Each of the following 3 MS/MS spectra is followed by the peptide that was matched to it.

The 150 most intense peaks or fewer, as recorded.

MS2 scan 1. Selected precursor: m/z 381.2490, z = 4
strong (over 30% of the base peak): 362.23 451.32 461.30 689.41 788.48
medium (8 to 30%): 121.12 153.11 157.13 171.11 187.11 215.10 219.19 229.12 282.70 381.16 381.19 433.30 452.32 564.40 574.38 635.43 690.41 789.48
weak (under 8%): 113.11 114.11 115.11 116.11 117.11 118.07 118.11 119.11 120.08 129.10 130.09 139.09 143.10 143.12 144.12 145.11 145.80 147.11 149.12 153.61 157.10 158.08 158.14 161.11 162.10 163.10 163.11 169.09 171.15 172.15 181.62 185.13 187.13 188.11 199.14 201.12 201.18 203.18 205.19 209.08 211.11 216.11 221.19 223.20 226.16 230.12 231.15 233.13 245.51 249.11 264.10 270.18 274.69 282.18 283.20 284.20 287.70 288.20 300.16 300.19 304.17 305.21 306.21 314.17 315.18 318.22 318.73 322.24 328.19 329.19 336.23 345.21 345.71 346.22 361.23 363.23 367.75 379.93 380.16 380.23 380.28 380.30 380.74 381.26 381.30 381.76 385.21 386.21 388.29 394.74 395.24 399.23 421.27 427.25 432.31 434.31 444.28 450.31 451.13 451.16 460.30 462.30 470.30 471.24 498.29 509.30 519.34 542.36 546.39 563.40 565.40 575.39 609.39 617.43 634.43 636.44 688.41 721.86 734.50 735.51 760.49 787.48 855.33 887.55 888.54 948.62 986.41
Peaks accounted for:
mz,ion
451.32,y1 +K[iTRAQ8plex]
226.16,y1++
564.40,y2 +I
282.70,y2++
635.43,y3 +A
318.22,y3++
734.50,y4 +V
367.75,y4++
362.23,b1 +[iTRAQ8plex]-G
461.30,b2 +V
574.38,b3 +L
689.41,b4 +D
788.48,b5 +V
887.55,b6 +V
617.43,y3-H2O
433.30,a2
546.39,a3
143.12,int VA-CO
157.13,int AI-CO
171.11,int VA
171.15,int VV-CO
185.13,int AI
187.11,int DV-CO
199.14,int VV
201.12,int LD-CO
215.10,int DV
229.12,int LD
270.18,int VVA
284.20,int VAI
314.17,int DVV
328.19,int VLD
385.21,int DVVA
427.25,int VLDV
305.21,cleaved tag
113.11,reporter
114.11,reporter
115.11,reporter
116.11,reporter
117.11,reporter
118.11,reporter
119.11,reporter
121.12,reporter
144.12,int VA-CO 13C
158.14,int AI-CO 13C
172.15,int VV-CO 13C
188.11,int DV-CO 13C
216.11,int DV 13C
230.12,int LD 13C
283.20,y2++ 13C
306.21,cleaved tag 13C
318.73,y3++ 13C
329.19,int VLD 13C
363.23,b1 13C
386.21,int DVVA 13C
434.31,a2 13C
452.32,y1 13C
462.30,b2 13C
565.40,y2 13C
575.39,b3 13C
636.44,y3 13C
690.41,b4 13C
735.51,y4 13C
789.48,b5 13C
Leading candidate: [iTRAQ8plex]-GVLDVVAIK[iTRAQ8plex]
Confidence: very high

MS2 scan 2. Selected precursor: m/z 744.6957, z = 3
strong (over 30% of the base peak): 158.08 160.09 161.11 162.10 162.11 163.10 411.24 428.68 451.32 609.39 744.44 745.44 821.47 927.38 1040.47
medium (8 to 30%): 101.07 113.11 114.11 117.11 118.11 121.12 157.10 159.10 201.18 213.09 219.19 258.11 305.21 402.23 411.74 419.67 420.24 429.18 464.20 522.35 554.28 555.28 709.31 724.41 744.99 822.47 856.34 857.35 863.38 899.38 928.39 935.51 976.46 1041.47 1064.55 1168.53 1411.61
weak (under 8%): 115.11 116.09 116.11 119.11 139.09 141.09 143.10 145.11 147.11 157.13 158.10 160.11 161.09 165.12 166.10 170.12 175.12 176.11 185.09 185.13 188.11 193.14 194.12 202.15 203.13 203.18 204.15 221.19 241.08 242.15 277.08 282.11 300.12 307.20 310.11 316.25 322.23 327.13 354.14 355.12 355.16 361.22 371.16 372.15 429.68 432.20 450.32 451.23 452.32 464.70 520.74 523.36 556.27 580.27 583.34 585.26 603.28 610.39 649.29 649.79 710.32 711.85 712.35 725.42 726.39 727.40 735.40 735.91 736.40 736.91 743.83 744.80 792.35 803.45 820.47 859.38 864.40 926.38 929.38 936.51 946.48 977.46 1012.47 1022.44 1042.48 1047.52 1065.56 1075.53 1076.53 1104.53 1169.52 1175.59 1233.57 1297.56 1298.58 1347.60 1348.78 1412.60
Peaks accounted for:
mz,ion
451.32,y1 +K[iTRAQ8plex]
522.35,y2 +A
609.39,y3 +S
724.41,y4 +D
821.47,y5 +P
411.24,y5++
935.51,y6 +N
1064.55,y7 +E
420.24,b1 +[iTRAQ8plex]-D
580.27,b2 +C[Carbamidomethyl]
709.31,b3 +E
856.34,b4 +M[Oxidation]
927.38,b5 +A
1040.47,b6 +L
1168.53,b7 +Q
1297.56,b8 +E
1411.61,b9 +N
803.45,y5-H2O
402.23,y5-H2O++
1047.52,y7-NH3
1175.59,y8-NH3
792.35,b4-CH4SO
863.38,b5-CH4SO
976.46,b6-CH4SO
1104.53,b7-CH4SO
1233.57,b8-CH4SO
1347.60,b9-CH4SO
1012.47,a6
282.11,int PDS-H2O
300.12,int PDS
327.13,int NPD
354.14,int QEN-H2O
372.15,int QEN
101.07,imm. Q
305.21,cleaved tag
113.11,reporter
114.11,reporter
115.11,reporter
116.11,reporter
117.11,reporter
118.11,reporter
119.11,reporter
121.12,reporter
411.74,y5++ 13C
452.32,y1 13C
523.36,y2 13C
610.39,y3 13C
710.32,b3 13C
725.42,y4 13C
822.47,y5 13C
857.35,b4 13C
928.39,b5 13C
929.38,b5 13C2
936.51,y6 13C
977.46,b6-CH4SO 13C
1041.47,b6 13C
1065.56,y7 13C
Leading candidate: [iTRAQ8plex]-DC[Carbamidomethyl]EM[Oxidation]ALQENPDSAK[iTRAQ8plex]
Confidence: very high

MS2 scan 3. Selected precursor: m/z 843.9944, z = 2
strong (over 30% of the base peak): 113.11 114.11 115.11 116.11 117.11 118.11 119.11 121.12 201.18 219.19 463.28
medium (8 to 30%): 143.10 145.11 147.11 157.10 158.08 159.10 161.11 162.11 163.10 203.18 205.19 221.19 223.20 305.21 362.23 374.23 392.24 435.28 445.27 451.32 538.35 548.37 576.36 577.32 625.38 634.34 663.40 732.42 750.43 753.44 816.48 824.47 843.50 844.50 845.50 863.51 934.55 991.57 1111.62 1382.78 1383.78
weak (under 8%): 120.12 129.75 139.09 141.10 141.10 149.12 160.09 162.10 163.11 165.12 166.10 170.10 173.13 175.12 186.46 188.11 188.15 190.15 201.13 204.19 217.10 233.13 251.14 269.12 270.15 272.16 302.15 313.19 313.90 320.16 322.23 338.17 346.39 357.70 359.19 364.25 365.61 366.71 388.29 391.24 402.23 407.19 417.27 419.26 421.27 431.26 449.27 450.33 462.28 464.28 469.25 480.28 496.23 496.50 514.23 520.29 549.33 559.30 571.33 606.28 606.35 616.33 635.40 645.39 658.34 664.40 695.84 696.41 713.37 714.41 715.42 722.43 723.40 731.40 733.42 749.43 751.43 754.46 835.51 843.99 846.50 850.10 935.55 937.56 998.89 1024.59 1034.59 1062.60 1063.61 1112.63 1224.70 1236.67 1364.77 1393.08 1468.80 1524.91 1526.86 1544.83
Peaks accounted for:
mz,ion
451.32,y1 +K[iTRAQ8plex]
538.35,y2 +S
625.38,y3 +S
696.41,y4 +A
753.44,y5 +G
824.47,y6 +A
937.56,y7 +I
1024.59,y8 +S
1111.62,y9 +S
1224.70,y10 +L
392.24,b1 +[iTRAQ8plex]-S
463.28,b2 +A
576.36,b3 +L
663.40,b4 +S
750.43,b5 +S
863.51,b6 +I
934.55,b7 +A
991.57,b8 +G
1062.60,b9 +A
1236.67,b11 +SS
445.27,b2-H2O
645.39,b4-H2O
732.42,b5-H2O
364.25,a1
435.28,a2
548.37,a3
635.40,a4
722.43,a5
835.51,a6
843.99,p++
272.16,int ALS
313.19,int IAGA
359.19,int ALSS
305.21,cleaved tag
113.11,reporter
114.11,reporter
115.11,reporter
116.11,reporter
117.11,reporter
118.11,reporter
119.11,reporter
120.12,reporter
121.12,reporter
464.28,b2 13C
664.40,b4 13C
733.42,b5-H2O 13C
751.43,b5 13C
935.55,b7 13C
1063.61,b9 13C
1112.63,y9 13C
Leading candidate: [iTRAQ8plex]-SALSSIAGASSK[iTRAQ8plex]
Confidence: very high

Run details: organism=Phaeodactylum tricornutum. Protease used: trypsin. MS/MS acquired on LTQ Orbitrap Velos.